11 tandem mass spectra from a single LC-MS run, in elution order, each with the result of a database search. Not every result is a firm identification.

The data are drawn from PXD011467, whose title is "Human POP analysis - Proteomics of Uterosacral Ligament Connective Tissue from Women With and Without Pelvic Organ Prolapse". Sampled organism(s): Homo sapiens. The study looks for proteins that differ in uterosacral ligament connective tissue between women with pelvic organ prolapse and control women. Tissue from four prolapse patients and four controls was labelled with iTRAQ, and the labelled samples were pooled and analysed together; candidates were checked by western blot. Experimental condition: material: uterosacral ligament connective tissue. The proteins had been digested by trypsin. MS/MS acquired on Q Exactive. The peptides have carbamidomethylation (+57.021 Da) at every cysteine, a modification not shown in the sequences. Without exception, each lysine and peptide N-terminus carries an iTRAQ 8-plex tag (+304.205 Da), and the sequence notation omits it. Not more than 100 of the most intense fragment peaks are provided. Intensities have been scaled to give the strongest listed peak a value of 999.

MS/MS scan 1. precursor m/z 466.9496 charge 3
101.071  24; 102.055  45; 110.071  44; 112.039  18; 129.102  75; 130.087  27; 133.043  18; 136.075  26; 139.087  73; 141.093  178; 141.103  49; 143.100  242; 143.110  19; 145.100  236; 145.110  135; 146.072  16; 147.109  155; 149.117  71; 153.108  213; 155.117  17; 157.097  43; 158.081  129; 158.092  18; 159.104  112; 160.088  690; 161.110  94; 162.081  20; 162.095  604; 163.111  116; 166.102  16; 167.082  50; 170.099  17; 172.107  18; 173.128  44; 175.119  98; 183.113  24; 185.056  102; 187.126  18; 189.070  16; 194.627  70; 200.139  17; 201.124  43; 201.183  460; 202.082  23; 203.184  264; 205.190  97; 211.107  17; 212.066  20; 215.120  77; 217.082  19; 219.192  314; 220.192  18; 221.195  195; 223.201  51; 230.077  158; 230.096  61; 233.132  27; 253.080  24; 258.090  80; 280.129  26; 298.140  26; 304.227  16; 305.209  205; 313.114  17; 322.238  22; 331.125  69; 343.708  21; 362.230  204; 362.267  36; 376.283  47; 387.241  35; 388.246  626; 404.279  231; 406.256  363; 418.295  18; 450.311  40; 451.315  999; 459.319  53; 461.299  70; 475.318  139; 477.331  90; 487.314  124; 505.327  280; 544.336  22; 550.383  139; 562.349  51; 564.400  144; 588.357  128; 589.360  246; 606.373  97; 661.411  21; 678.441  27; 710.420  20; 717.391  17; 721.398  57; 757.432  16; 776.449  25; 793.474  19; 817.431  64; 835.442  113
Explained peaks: y1 +K (451.315), y2 +L (564.400), y3 +N (678.441), y4 +N[Deamidated] (793.474), b1 +T (406.256), b2 +V (505.327), b3 +T (606.373), b4 +N[Deamidated] (721.398), b5 +N (835.442), y3-NH3 (661.411), y4-NH3 (776.449), b2-H2O (487.314), b5-H2O (817.431), a2 (477.331), internal-TN[Deamidated]N-H2O (313.114), internal-TN[Deamidated]N (331.125), whole tag (305.209)
Candidate: TVTN[Deamidated]NLK (prob. 99%)
Modified residues: deamidation on N4; Chemical formula: C47[13C]14H107N15[15N]2O19; Share of listed intensity explained: 25%; Measured neutral mass: 1397.827 Da

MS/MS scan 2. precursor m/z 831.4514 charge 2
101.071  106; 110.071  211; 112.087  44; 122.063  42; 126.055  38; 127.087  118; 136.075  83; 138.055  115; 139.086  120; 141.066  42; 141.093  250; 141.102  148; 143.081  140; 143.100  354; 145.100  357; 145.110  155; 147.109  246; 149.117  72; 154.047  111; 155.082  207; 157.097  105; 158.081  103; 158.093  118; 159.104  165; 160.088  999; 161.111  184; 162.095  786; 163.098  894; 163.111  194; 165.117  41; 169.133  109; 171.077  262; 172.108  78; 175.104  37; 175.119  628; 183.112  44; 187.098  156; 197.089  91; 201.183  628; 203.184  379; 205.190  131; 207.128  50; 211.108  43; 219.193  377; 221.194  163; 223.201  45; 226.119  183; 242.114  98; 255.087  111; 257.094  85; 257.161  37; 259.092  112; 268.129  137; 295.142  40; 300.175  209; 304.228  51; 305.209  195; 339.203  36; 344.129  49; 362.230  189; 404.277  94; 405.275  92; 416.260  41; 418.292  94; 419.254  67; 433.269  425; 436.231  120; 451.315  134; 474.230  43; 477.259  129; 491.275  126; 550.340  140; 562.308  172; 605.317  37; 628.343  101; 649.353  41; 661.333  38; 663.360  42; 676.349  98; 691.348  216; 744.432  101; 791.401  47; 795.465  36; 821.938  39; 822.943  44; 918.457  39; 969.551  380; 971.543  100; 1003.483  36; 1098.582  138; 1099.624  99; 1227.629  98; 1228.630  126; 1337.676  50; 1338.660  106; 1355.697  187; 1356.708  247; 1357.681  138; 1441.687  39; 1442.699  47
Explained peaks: y1 +R (175.119), y4 +AAV (416.260), y7 +SLQ (744.432), y9 +PQ (969.551), y10 +E (1098.582), y11 +E (1227.629), b1 +Q (433.269), b2 +E (562.308), b3 +E (691.348), b6 +PQS (1003.483), y1-NH3 (158.093), y2-NH3 (257.161), y11-H2O++ (605.317), a1 (405.275), a3 (663.360), p-NH3++ (821.938), imm(Q) (101.071), imm(R-NH3) (112.087), whole tag (305.209), y11 isotope (1228.630)
Candidate: QEEPQSLQAAVR isolated at M+2 (prob. 99%)
Modified residues: only the fixed ones; Chemical formula: C63[13C]7H118N21[15N]O24; Share of listed intensity explained: 20%; Measured neutral mass: 1660.888 Da (M+2 peak)

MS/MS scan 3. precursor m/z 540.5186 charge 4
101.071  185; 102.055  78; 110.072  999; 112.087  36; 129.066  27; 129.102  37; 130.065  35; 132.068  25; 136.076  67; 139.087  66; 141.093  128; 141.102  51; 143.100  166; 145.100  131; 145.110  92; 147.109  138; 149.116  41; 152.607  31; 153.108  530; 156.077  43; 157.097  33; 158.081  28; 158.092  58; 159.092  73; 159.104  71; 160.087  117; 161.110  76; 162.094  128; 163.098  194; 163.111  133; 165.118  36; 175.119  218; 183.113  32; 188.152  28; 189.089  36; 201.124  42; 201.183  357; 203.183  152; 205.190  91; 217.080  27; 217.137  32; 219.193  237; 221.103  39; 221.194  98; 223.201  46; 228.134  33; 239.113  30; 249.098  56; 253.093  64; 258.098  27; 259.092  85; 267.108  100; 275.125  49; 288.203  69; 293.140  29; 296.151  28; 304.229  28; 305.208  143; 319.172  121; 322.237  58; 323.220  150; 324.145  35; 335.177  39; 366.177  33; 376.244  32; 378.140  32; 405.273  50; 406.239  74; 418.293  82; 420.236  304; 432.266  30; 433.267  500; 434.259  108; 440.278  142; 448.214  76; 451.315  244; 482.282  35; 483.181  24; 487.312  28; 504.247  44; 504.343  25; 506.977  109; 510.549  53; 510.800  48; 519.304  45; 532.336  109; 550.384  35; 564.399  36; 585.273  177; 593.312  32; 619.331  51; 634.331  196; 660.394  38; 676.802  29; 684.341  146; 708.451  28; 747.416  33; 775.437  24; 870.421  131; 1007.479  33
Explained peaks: y1 +R (175.119), y3 +SG (319.172), y3++ (160.087), y4 +E (448.214), y5 +H (585.273), y5++ (293.140), y6 +V (684.341), y7 +W (870.421), y8 +H (1007.479), y8++ (504.247), y11++ +SEE (676.802), b1 +Q (433.267), b2 +V (532.336), b3 +Q (660.394), y1-NH3 (158.092), a1 (405.273), a2 (504.343), internal-VHE (366.177), internal-SEEH (483.181), imm(Q) (101.071), imm(E) (102.055), imm(H) (110.072), imm(R-NH3) (112.087), imm(W) (159.092)
Candidate: QVQFSEEHWVHESGR (prob. 99%)
Modified residues: only the fixed ones; Chemical formula: C88[13C]7H139N28[15N]O29; Share of listed intensity explained: 35%; Measured neutral mass: 2158.045 Da

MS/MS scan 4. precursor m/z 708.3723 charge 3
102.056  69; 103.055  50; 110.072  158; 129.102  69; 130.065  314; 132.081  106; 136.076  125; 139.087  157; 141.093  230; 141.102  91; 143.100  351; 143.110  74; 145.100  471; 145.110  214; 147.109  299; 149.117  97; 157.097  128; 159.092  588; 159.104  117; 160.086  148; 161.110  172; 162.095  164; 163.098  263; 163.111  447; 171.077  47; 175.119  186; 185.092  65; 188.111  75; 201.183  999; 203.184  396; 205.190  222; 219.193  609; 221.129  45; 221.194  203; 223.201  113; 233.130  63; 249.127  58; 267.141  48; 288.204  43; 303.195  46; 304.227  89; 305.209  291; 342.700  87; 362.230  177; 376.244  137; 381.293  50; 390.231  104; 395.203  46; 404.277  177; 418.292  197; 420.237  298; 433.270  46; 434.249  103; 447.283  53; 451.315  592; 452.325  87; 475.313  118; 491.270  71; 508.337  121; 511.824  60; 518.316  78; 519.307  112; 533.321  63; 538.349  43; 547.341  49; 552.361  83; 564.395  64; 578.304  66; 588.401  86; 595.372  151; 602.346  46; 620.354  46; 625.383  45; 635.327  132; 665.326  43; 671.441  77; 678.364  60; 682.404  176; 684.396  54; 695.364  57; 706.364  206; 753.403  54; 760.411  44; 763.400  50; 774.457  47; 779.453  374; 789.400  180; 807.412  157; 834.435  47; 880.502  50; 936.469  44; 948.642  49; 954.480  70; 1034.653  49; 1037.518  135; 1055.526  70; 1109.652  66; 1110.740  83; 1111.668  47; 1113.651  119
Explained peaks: y1 +K (451.315), y2 +G (508.337), y3 +S (595.372), y4 +S (682.404), y5 +P (779.453), y5++ (390.231), y6 +T (880.502), b1 +D (420.237), b2 +A (491.270), b3 +S (578.304), b4 +G (635.327), b5 +A (706.364), b6 +T (807.412), b7 +F (954.480), b8 +T (1055.526), y12-H2O++ (763.400), b6-H2O (789.400), b7-H2O (936.469), b8-H2O (1037.518), imm(W) (159.092), whole tag (305.209)
Candidate: DASGATFTWTPSSGK isolated at M+2 (prob. 99%)
Modified residues: only the fixed ones; Chemical formula: C80[13C]14H145N23[15N]2O30; Share of listed intensity explained: 27%; Measured neutral mass: 2122.095 Da (M+2 peak)

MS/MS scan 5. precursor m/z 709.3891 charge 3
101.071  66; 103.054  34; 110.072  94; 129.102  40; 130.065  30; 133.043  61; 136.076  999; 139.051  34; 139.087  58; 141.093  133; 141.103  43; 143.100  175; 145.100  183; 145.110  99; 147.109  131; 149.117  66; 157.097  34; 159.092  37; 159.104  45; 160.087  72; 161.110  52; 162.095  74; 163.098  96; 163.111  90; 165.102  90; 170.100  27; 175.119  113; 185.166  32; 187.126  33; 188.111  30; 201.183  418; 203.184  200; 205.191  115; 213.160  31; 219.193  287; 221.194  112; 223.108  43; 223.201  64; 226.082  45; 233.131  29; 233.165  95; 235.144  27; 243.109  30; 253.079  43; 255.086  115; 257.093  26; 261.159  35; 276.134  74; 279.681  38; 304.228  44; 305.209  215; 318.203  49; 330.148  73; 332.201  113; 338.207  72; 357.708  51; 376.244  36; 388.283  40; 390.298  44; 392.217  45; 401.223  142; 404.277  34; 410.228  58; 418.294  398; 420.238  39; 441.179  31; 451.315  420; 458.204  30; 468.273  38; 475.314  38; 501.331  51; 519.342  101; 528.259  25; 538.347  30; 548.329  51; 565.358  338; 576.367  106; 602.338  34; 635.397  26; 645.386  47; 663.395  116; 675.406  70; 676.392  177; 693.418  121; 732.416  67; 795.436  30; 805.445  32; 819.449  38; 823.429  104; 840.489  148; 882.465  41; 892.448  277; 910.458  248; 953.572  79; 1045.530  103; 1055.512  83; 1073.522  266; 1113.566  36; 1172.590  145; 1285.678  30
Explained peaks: y1 +K (451.315), y2 +N (565.358), y3 +Q (693.418), y4 +F (840.489), y5 +L (953.572), b1 +L (418.294), b2 +T (519.342), b3 +G (576.367), b4 +S (663.395), b5 +C (823.429), b6 +S (910.458), b7 +Y (1073.522), b8 +V (1172.590), b9 +L (1285.678), y2-NH3 (548.329), y3-H2O (675.406), y3-NH3 (676.392), b2-H2O (501.331), b4-H2O (645.386), b6-H2O (892.448), b7-H2O (1055.512), a1 (390.298), a4 (635.397), a5 (795.436), a6 (882.465), a7 (1045.530), internal-VL-CO (185.166), internal-VL (213.160), internal-LF-CO (233.165), internal-QN (243.109), internal-LF (261.159), internal-FQ (276.134), imm(Q) (101.071), imm(C(cam)) (133.043), imm(Y) (136.076)
Candidate: LTGSCSYVLFQNK isolated at M+1 (prob. 99%)
Modified residues: only the fixed ones; Chemical formula: C81[13C]14H153N23[15N]2O27S; Share of listed intensity explained: 51%; Measured neutral mass: 2125.145 Da (M+1 peak)

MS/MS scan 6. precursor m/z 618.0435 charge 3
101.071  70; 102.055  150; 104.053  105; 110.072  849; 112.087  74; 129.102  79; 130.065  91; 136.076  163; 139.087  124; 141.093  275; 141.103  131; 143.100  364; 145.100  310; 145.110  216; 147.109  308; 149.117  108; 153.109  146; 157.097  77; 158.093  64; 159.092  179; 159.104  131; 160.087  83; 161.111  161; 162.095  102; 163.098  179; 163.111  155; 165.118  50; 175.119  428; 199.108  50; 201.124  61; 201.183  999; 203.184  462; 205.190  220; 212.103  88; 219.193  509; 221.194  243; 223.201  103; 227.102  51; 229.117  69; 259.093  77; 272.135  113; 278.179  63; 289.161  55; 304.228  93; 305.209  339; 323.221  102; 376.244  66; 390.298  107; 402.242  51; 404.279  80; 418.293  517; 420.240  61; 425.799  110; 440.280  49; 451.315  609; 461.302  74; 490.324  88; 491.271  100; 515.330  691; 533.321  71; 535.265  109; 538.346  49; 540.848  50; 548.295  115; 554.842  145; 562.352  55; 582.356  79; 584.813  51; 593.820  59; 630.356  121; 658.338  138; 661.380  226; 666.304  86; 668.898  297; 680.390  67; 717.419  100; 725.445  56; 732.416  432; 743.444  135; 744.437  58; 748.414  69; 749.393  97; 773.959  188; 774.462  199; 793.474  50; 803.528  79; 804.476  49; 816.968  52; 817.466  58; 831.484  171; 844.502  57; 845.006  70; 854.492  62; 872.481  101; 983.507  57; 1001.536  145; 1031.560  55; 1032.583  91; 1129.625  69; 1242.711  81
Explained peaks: y1 +R (175.119), y2 +N (289.161), y3 +L (402.242), y4 +L (515.330), y5 +D (630.356), y6 +I (743.444), y7 +E (872.481), y8 +E (1001.536), y9++ +K (717.419), b1 +L (418.293), b2++ +K (425.799), b3++ +E (490.324), b4++ +E (554.842), b6++ +ID (668.898), b7++ +L (725.445), y1-NH3 (158.093), y2-NH3 (272.135), y8-H2O (983.507), a1 (390.298), internal-KEEI (804.476), imm(E) (102.055), imm(R-NH3) (112.087)
Candidate: LKEEIDLLNR isolated at M+1 (prob. 99%)
Modified residues: only the fixed ones; Chemical formula: C68[13C]14H143N21[15N]2O24; Share of listed intensity explained: 23%; Measured neutral mass: 1851.109 Da (M+1 peak)

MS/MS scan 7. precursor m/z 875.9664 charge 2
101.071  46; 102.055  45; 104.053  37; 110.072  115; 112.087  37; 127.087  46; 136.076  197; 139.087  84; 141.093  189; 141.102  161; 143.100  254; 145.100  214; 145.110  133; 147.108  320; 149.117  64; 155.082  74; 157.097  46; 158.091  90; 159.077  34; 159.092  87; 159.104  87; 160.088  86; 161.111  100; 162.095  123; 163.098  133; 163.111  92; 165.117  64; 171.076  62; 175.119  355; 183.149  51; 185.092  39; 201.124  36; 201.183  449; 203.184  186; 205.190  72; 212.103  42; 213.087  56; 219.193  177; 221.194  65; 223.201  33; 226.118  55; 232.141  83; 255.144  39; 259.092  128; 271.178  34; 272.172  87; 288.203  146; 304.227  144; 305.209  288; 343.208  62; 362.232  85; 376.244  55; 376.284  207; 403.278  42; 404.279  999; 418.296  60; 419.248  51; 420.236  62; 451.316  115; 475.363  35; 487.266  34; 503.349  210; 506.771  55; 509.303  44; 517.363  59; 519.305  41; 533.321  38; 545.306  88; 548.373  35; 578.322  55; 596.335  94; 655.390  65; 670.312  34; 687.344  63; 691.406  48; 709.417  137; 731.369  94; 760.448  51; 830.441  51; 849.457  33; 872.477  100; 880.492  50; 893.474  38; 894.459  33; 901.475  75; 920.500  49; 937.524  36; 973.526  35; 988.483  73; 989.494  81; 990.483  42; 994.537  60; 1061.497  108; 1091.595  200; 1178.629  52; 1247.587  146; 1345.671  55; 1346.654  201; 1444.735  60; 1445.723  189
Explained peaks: y1 +R (175.119), y2 +L (288.203), y4 +QE (545.306), y6 +GE (731.369), y7 +V (830.441), y8 +A (901.475), y9 +C (1061.497), y10 +W (1247.587), y11 +V (1346.654), b1 +V (404.279), b2 +V (503.349), b4 +WC (849.457), b5 +A (920.500), y1-NH3 (158.091), y2-NH3 (271.178), b10-H2O (1444.735), a1 (376.284), imm(Q) (101.071), imm(E) (102.055), imm(R-NH3) (112.087), imm(W) (159.092)
Candidate: VVWCAVGEQELR isolated at M+1 (prob. 99%)
Modified residues: only the fixed ones; Chemical formula: C70[13C]7H124N21[15N]O22S; Share of listed intensity explained: 30%; Measured neutral mass: 1749.918 Da (M+1 peak)

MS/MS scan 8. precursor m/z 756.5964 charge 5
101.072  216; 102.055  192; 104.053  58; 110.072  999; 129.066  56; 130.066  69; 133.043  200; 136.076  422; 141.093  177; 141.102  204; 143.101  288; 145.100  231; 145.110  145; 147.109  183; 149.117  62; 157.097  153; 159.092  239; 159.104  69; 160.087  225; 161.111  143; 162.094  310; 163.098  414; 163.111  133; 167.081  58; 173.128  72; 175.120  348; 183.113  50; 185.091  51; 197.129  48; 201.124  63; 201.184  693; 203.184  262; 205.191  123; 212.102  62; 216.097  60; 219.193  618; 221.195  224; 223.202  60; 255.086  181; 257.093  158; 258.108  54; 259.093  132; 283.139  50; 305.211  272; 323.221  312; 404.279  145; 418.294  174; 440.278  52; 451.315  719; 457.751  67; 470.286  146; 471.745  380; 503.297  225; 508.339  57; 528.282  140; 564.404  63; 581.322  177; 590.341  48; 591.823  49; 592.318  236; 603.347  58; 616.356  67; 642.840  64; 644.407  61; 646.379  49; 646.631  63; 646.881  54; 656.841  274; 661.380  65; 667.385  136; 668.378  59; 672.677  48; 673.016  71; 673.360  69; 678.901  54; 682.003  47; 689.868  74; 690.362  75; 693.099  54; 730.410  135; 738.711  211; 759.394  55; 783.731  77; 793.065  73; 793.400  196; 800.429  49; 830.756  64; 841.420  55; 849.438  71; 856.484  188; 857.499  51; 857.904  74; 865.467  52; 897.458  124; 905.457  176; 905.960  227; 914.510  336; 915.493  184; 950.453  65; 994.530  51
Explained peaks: y1 +R (175.120), y5 (503.297), y7 +NL (730.410), y9 +PS (914.510), y9++ (457.751), b3++ +SKD (470.286), b6++ +YEF (689.868), b9++ +MWN (905.457), b11+++ +PH (682.003), b13+++ +LG (738.711), b14+++ +Y (793.065), b15+++ +I (830.756), y8-NH3 (800.429), y9-NH3 (897.458), internal-GTG (216.097), imm(E) (102.055), imm(M) (104.053), imm(H) (110.072), imm(C(cam)) (133.043), imm(Y) (136.076), imm(W) (159.092), whole tag (305.211), b14+++ isotope (793.400), b9++ isotope (905.960)
Candidate: SKDYEFMWNPHLGYILTCPSNLGTGLR isolated at M+1 (prob. 35%); else another sequence or form (prob. 65%)
Measured neutral mass: 3777.946 Da (M+1 peak)

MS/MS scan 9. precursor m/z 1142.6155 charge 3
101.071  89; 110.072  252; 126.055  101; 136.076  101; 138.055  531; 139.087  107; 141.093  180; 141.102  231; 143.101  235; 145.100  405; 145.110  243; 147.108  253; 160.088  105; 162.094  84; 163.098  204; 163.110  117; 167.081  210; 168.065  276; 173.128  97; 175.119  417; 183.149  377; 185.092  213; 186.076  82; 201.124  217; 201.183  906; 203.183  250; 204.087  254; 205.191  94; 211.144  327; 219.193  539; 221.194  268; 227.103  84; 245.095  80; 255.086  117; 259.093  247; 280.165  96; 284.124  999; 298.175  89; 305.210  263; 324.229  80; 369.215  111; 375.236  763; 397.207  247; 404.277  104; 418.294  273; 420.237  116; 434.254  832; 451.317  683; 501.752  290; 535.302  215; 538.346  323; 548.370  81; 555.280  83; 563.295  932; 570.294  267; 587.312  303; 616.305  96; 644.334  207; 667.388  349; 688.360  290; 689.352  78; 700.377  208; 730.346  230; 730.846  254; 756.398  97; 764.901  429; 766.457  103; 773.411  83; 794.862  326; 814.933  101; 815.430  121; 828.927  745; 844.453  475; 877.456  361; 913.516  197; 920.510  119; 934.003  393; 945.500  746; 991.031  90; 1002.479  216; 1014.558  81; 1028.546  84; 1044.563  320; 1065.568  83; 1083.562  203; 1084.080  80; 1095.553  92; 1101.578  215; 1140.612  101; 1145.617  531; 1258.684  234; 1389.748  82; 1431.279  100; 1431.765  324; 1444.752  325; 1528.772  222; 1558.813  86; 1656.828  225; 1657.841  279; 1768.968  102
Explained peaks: y1 +R (175.119), y3 +SL (375.236), y5 +PD (587.312), y6 +T (688.360), y8 +GV (844.453), y9 +T (945.500), y10 +V (1044.563), y11 +T (1145.617), y12 +L (1258.684), y14 +GE (1444.752), y26++ (1431.279), b1 +E (434.254), b2 +E (563.295), b5 +PPR (913.516), b7++ +PE (570.294), b9++ +FL (700.377), b10 +E (1528.772), b10++ (764.901), b11 +Q (1656.828), b11++ (828.927), b12++ +P (877.456), b13++ +L (934.003), b16++ +LGE (1083.562), b10-NH3++ (756.398), a2 (535.302), internal-VTP-H2O (280.165), internal-VTP (298.175), internal-PLL (324.229), imm(Q) (101.071), whole tag (305.210), b11 isotope (1657.841)
Candidate: EEPPRPEFLEQPLLGELTVTGVTPDSLR isolated at M+2 (prob. 99%)
Modified residues: only the fixed ones; Chemical formula: C146[13C]7H247N38[15N]O49; Share of listed intensity explained: 42%; Measured neutral mass: 3424.825 Da (M+2 peak)

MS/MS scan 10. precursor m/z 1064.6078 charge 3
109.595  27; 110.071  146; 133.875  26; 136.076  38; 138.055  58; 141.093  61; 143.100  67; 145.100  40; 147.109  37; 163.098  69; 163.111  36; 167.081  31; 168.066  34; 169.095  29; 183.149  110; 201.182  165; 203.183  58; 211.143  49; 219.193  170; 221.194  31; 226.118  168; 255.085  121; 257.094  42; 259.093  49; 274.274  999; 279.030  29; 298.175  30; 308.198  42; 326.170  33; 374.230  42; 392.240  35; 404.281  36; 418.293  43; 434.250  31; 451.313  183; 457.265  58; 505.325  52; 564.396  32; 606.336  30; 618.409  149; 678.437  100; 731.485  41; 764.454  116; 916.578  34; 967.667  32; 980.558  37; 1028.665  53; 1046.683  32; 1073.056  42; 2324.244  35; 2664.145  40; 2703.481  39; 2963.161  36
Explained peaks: y1 +K (451.313), y2 +L (564.396), y3 +N (678.437), b1 +S (392.240), b2 +L (505.325), b3 +L (618.409), b4 +L (731.485), b7-H2O (1028.665), imm(H) (110.071)
Candidate: SLLLTTIPQIGSTEWSETLHNLK isolated at M+2 (prob. 80%); else SLLLTTIPQ[Deamidated]IGSTEWSETLHNLK isolated at M+1 (prob. 10%)
Measured neutral mass: 3190.802 Da (M+2 peak)

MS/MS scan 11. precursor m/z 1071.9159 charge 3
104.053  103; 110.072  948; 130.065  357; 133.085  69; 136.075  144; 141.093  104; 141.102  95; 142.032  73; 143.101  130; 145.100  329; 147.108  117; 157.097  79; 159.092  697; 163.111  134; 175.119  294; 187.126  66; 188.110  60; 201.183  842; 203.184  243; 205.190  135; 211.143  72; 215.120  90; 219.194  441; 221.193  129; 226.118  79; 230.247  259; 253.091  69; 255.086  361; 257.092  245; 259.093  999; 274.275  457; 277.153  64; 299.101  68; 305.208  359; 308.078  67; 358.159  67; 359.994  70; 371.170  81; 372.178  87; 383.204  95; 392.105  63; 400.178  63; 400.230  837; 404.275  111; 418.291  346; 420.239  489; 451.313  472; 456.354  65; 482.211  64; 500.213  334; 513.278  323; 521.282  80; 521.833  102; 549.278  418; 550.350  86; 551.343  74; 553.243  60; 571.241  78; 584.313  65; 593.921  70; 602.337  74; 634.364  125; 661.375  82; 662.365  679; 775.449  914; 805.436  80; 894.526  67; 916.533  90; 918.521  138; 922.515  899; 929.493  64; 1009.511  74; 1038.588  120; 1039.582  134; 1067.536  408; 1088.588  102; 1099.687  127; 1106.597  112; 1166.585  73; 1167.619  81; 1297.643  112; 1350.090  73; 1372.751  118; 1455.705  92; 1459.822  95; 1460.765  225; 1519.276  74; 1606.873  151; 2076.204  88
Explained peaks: y1 +R (175.119), y4 +PGA (400.230), y7++ +PLK (521.833), y8 +G (1099.687), y8++ (550.350), y12 (1459.822), y13 +F (1606.873), b1 +D (420.239), b2 +E (549.278), b3 +L (662.365), b4 +L (775.449), b5 +F (922.515), b7 +PS (1106.597), y4-NH3 (383.204), b7-H2O (1088.588), a2 (521.282), a3 (634.364), a5 (894.526), internal-PGA (226.118), internal-PSW (371.170), internal-PSWE (500.213), imm(W) (159.092)
Candidate: DELLFPSWEALFSGSEGPLKPGAR isolated at M+2 (prob. 99%)
Modified residues: only the fixed ones; Chemical formula: C134[13C]14H227N35[15N]2O42; Share of listed intensity explained: 36%; Measured neutral mass: 3212.726 Da (M+2 peak)